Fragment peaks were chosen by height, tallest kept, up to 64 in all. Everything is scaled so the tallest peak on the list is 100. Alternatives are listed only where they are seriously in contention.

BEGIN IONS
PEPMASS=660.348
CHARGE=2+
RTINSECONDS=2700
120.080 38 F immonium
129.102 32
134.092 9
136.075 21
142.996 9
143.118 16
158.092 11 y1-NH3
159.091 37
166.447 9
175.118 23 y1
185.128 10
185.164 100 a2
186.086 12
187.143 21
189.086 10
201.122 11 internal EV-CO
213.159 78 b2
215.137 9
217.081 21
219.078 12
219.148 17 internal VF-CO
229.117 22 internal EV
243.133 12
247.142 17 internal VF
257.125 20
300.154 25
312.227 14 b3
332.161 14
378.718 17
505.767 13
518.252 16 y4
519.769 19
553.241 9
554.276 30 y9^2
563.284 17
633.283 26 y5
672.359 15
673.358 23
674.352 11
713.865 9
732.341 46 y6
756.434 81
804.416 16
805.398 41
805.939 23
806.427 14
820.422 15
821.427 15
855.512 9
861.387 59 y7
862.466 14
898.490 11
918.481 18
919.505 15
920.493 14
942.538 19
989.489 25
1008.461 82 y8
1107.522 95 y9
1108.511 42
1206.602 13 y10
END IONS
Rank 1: IVVFEVDDVER
How sure: very strong, 99%
Other candidates: none
Mods: none; Chemical formula: C59H94N14O20; Monoisotopic mass: 1318.6769 Da; Cleavages seen: 8 of 10; Source protein: DNA damage-binding protein 1 (ddb-1, Q21554); Precursor neutral mass: 1318.681 Da; Order not shown by the fragments: D8-E10

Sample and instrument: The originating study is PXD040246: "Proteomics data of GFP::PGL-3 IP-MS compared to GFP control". Organism(s): Caenorhabditis elegans. Sample conditions: material: embryos; treatment: heat stress (26 °C); extract: GFP-Trap immunoprecipitation. Proteolysis was carried out with trypsin. Fragment spectra were generated by HCD and measured on Orbitrap Exploris 480.